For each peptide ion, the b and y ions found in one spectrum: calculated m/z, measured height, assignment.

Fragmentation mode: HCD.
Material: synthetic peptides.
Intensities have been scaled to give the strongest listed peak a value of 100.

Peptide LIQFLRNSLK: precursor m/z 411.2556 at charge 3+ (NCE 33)
147.11 89.8 [y1]
227.18 19.7 [b2]
260.20 15.6 [y2]
309.19 2.5 [y5^2]
347.23 6.2 [y3]
355.23 2.6 [b3]
365.73 5.0 [y6^2]
439.27 31.6 [y7^2]
443.27 3.9 [b7^2]
461.27 8.6 [y4]
486.78 4.8 [b8^2]
502.30 1.1 [b4]
503.30 100.0 [y8^2]
543.33 1.2 [b9^2]
559.84 60.2 [y9^2]
617.37 17.1 [y5]
877.53 67.6 [y7]
972.56 11.7 [b8]
1005.58 11.5 [y8]

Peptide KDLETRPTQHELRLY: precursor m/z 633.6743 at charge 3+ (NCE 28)
182.08 14.9 [y1]
244.13 6.8 [b2]
295.17 6.9 [y2]
415.73 3.4 [y6^2]
530.28 4.1 [y8^2]
535.29 3.0 [b9^2]
564.35 7.9 [y4]
578.81 2.6 [y9^2]
656.86 3.1 [y10^2]
668.34 4.2 [b11^2]
693.39 4.6 [y5]
707.38 21.9 [y11^2]
771.90 19.9 [y12^2]
828.45 54.5 [y13^2]
885.96 100.0 [y14^2]

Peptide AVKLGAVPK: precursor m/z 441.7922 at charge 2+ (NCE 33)
147.11 20.6 [y1]
171.11 8.5 [b2]
244.17 100.0 [y2]
299.21 2.7 [b3]
343.23 3.3 [y3]
356.74 18.2 [y7^2]
406.27 1.8 [y8^2]
412.29 6.9 [b4]
469.31 36.6 [b5]
471.29 16.2 [y5]
540.35 9.3 [b6]
584.38 23.0 [y6]
639.42 12.7 [b7]
712.47 16.2 [y7]

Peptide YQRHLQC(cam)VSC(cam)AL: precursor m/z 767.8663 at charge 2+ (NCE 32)
132.10 7.8 [y1]
203.14 15.3 [y2]
292.13 11.1 [b2]
363.17 26.9 [y3]
413.72 28.0 [b6^2]
448.23 55.1 [b3]
450.20 14.5 [y4]
493.73 100.0 [b7^2]
543.27 86.7 [b8^2]
549.27 2.1 [y5]
585.29 29.7 [b4]
586.79 66.0 [b9^2]
666.80 43.3 [b10^2]
698.37 59.6 [b5]
702.32 35.5 [b11^2]
709.30 3.8 [y6]
826.43 74.9 [b6]
837.36 2.8 [y7]
986.46 29.7 [b7]
1085.53 43.8 [b8]
1087.50 3.2 [y9]
1172.56 29.9 [b9]
1243.60 9.6 [y10]
1403.63 2.2 [b11]

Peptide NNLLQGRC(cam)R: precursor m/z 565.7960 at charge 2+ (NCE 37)
175.12 27.5 [y1]
229.09 100.0 [b2]
274.64 1.2 [y4^2]
335.15 10.5 [y2]
338.67 3.3 [y5^2]
342.18 49.7 [b3]
395.21 10.2 [y6^2]
451.75 10.2 [y7^2]
455.26 6.6 [b4]
491.25 1.9 [y3]
508.77 15.4 [y8^2]
548.27 11.7 [y4]
676.33 10.3 [y5]
789.41 13.3 [y6]
796.44 5.7 [b7]
902.50 3.0 [y7]
956.47 2.7 [b8]

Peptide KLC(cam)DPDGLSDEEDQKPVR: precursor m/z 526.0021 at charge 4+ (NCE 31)
175.12 6.4 [y1]
186.12 0.7 [y3^2]
242.19 2.5 [b2]
274.19 0.9 [y2]
314.20 3.2 [y5^2]
365.17 1.6 [b6^2]
371.24 27.9 [y3]
371.71 2.3 [y6^2]
393.68 1.9 [b7^2]
401.53 1.6 [y10^3]
402.22 8.2 [b3]
436.24 6.8 [y7^2]
450.22 0.7 [b8^2]
493.73 1.0 [b9^2]
499.34 6.6 [y4]
500.76 20.8 [y8^2]
517.24 32.6 [b4]
528.92 1.4 [y14^3]
558.27 26.5 [y9^2]
601.79 100.0 [y10^2]
614.30 1.6 [b5]
627.39 10.7 [y5]
686.84 9.1 [y12^2]
729.32 6.3 [b6]
742.42 8.8 [y6]
744.35 1.1 [y13^2]
786.35 31.3 [b7]
871.46 8.4 [y7]
899.43 3.7 [b8]
1000.51 3.3 [y8]
1115.53 1.3 [y9]
1202.56 1.7 [y10]

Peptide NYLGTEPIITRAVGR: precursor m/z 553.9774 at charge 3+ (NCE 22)
278.11 22.2 [b2]
391.20 16.9 [b3]
448.22 1.5 [b4]
491.81 4.2 [y9^2]
549.27 0.7 [b5]
556.33 4.3 [y10^2]
606.86 8.2 [y11^2]
635.37 92.6 [y12^2]
678.31 0.2 [b6]
691.91 100.0 [y13^2]
773.44 1.6 [y14^2]

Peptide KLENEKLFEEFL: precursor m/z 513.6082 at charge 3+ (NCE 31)
132.10 100.0 [y1]
242.19 8.3 [b2]
279.17 27.0 [y2]
371.23 9.9 [b3]
566.31 12.7 [b9^2]
614.31 19.0 [b5]
630.83 23.6 [b10^2]
704.36 10.7 [b11^2]
742.41 13.1 [b6]
855.49 6.3 [b7]
1002.56 10.8 [b8]

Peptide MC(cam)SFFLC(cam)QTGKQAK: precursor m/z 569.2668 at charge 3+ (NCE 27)
147.11 5.6 [y1]
218.15 3.8 [y2]
292.08 22.1 [b2]
316.69 1.0 [y6^2]
346.21 2.6 [y3]
379.11 3.9 [b3]
380.72 0.8 [y7^2]
460.73 7.7 [y8^2]
474.30 0.8 [y4]
517.28 11.2 [y9^2]
526.18 1.2 [b4]
531.32 5.3 [y5]
590.81 23.0 [y10^2]
632.37 7.7 [y6]
664.34 19.4 [y11^2]
673.25 2.1 [b5]
707.86 100.0 [y12^2]
760.43 5.5 [y7]
786.33 1.3 [b6]
787.88 59.0 [y13^2]
920.46 11.4 [y8]
1033.55 6.1 [y9]
1180.61 3.4 [y10]
1327.68 0.6 [y11]

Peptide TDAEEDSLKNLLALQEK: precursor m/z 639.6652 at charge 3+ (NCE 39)
147.11 24.2 [y1]
217.08 100.0 [b2]
259.15 1.8 [y4^2]
276.16 26.5 [y2]
288.12 17.7 [b3]
404.21 20.6 [y3]
417.16 3.8 [b4]
495.22 0.5 [b9^2]
517.30 30.1 [y4]
528.82 3.7 [y9^2]
585.37 0.8 [y10^2]
588.34 43.9 [y5]
628.88 2.5 [y11^2]
661.23 0.8 [b6]
686.40 2.9 [y12^2]
701.42 25.5 [y6]
748.26 1.7 [b7]
750.92 2.9 [y13^2]
757.39 0.8 [b14^2]
814.50 10.6 [y7]
850.96 3.9 [y15^2]
861.35 1.4 [b8]
908.47 1.9 [y16^2]
928.55 19.4 [y8]
1056.64 12.0 [y9]
1103.49 3.2 [b10]
1169.73 2.1 [y10]
1216.57 1.0 [b11]
1256.76 2.5 [y11]
1371.78 1.7 [y12]
1500.83 0.9 [y13]